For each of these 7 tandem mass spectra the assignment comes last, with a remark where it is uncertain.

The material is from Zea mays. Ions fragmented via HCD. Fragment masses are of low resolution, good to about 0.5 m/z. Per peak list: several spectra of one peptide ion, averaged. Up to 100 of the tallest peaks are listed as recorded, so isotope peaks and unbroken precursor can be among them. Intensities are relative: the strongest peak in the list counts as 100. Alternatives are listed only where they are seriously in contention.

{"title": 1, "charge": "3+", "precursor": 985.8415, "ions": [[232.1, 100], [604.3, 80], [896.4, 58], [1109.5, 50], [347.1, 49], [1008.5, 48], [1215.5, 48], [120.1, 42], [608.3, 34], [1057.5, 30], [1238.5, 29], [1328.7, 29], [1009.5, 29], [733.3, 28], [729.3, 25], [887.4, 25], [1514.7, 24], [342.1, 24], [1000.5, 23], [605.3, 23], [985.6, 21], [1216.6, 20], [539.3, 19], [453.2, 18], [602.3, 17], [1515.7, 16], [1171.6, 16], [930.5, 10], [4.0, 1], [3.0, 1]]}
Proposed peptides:
* VTAPGLGQYISGAILFEETLYQSAVDGR (0.90)
Modifications: none
Backbone bonds with an ion: 12 of 27
Annotation:
m/z 120.1: Imm-F
m/z 232.1: y2
m/z 347.1: y3
m/z 539.3: b6
m/z 604.3: y6
m/z 605.3: y6+i
m/z 608.3: b13^2
m/z 887.4: b9
m/z 1000.5: b10
m/z 1008.5: y9
m/z 1009.5: y9+i
m/z 1109.5: y10
m/z 1171.6: y21-H2O^2
m/z 1215.5: b13
m/z 1216.6: b13+i
m/z 1238.5: y11
m/z 1328.7: b14
m/z 1514.7: y13
m/z 1515.7: y13+i

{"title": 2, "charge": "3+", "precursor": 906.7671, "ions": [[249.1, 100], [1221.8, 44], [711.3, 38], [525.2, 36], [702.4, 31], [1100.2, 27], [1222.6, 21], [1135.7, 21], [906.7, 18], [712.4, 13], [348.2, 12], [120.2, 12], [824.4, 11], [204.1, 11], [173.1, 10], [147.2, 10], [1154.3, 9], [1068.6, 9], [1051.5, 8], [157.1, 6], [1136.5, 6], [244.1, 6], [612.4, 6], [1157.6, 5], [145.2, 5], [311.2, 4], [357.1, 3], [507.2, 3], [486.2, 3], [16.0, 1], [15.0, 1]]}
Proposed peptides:
* YLATAVTSVHEM[Oxidation]ENGFQIWSFSGK (0.90)
Modifications: oxidation on M12
Backbone bonds with an ion: 9 of 23
Annotation:
m/z 120.2: Imm-F
m/z 147.2: y1
m/z 204.1: y2
m/z 249.1: a2
m/z 348.2: b3
m/z 507.2: y5-H2O
m/z 525.2: y5
m/z 702.4: b7-H2O
m/z 711.3: y6
m/z 712.4: y6+i
m/z 824.4: y7
m/z 1100.2: y19^2
m/z 1135.7: y20^2
m/z 1221.8: y22^2

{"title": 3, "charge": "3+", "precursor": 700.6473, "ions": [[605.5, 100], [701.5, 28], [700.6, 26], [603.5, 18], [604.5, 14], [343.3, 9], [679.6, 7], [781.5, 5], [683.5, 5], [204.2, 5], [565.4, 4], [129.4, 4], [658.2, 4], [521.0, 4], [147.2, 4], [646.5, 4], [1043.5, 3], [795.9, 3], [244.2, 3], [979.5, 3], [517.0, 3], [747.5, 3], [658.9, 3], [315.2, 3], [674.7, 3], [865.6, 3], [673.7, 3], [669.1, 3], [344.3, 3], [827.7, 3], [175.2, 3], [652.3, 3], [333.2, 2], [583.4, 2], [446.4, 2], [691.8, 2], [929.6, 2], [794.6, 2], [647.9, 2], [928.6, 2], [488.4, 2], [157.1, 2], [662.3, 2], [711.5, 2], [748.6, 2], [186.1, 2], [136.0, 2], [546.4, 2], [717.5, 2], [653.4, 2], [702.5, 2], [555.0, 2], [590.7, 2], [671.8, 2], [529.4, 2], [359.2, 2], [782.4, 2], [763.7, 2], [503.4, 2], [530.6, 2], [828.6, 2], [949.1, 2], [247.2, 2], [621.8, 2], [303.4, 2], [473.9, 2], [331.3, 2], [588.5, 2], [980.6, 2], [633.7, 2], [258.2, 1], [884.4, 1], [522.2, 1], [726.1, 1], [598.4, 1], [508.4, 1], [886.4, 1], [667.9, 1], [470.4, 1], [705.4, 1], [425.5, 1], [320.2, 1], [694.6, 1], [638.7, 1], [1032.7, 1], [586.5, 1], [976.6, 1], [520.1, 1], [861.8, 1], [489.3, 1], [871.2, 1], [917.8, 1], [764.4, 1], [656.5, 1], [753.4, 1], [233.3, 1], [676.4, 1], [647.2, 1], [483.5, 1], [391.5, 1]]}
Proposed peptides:
* YRGM[Oxidation]QEFDQAM[Oxidation]QHLEGK (0.90)
Modifications: oxidation on M4 and oxidation on M11
Backbone bonds with an ion: 10 of 16
Annotation:
m/z 147.2: y1
m/z 204.2: y2
m/z 315.2: y3-H2O
m/z 333.2: y3
m/z 446.4: y4
m/z 565.4: y5-H2O
m/z 583.4: y5
m/z 652.3: b5
m/z 781.5: b6
m/z 782.4: b6+i
m/z 928.6: b7
m/z 929.6: y8
m/z 1043.5: b8

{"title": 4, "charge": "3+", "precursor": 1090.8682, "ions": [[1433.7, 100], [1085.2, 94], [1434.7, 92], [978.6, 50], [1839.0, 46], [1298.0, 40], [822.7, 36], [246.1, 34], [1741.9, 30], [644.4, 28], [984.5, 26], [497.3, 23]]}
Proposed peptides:
* WASNAFHNMQVFPPGSGTVHQVNLEYLAR (0.60)
Annotation:
m/z 246.1: y2
m/z 822.7: y15^2
m/z 1085.2: p-H2O^3
m/z 1298.0: y23^2
m/z 1433.7: b12
m/z 1434.7: b12+i

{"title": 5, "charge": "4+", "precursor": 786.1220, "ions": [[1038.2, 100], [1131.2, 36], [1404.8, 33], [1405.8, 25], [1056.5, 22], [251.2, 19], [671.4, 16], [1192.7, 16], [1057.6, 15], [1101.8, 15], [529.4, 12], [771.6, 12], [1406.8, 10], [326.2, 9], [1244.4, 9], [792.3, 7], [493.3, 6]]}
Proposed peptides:
* YDVYNDLGEPDGGNPRPILGGSADHPYPR (0.60)
Annotation:
m/z 251.2: a2
m/z 1056.5: y10
m/z 1057.6: y10+i
m/z 1101.8: y21^2
m/z 1244.4: y24^2

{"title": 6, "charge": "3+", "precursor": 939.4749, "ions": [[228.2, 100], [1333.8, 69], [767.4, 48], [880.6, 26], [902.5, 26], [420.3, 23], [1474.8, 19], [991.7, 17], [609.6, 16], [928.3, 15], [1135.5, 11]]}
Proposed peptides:
* VQFSSDQ[Deamidated]SHLLVVHETQLAIYDASK (0.45)
* VQFSSDQSHLLVVHETQ[Deamidated]LAIYDASK (0.15)
Annotation under the best match:
m/z 228.2: b2
m/z 420.3: y4
m/z 767.4: y7
m/z 880.6: y8
m/z 991.7: y9-NH3
m/z 1474.8: y13

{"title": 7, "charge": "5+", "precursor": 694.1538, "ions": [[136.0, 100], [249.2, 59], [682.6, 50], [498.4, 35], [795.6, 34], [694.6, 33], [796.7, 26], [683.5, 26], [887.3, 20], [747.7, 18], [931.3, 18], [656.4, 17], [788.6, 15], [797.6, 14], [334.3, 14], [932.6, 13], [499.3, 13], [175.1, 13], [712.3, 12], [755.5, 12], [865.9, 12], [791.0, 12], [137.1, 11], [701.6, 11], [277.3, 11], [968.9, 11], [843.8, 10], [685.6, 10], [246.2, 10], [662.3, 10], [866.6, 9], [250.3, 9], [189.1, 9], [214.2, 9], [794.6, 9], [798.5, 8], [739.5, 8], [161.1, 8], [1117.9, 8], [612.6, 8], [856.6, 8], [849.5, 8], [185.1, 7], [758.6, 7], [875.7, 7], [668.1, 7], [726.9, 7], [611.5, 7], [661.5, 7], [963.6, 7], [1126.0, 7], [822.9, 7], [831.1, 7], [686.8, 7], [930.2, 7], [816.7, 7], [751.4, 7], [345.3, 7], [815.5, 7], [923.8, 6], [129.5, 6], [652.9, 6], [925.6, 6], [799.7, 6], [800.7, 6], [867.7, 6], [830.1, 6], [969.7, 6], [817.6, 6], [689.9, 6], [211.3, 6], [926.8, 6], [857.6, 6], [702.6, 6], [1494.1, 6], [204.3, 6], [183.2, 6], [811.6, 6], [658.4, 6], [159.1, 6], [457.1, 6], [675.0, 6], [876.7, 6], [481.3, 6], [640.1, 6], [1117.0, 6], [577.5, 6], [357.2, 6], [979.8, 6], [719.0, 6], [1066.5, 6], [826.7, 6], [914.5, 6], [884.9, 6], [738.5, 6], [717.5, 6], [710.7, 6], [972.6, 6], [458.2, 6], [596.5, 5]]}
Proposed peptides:
* YLGMVN[Deamidated]MIGTHFEENHVATGFANHLAIPILR (0.55)
* YLGMVNMIGTHFEEN[Deamidated]HVATGFANHLAIPILR (0.25)
* YLGMVNMIGTHFEENHVATGFAN[Deamidated]HLAIPILR (0.15)
Annotation under the best match:
m/z 136.0: Imm-Y
m/z 175.1: y1
m/z 249.2: a2
m/z 277.3: b2
m/z 334.3: b3
m/z 498.4: y4
m/z 499.3: y4+i
m/z 611.5: y5
m/z 662.3: b6-NH3
m/z 682.6: y6
m/z 701.6: y19^3
m/z 712.3: y13^2
m/z 747.7: y14^2 or b13^2
m/z 795.6: y7
m/z 865.9: y16^2
m/z 932.6: y8
m/z 968.9: y26^3
m/z 1494.1: y14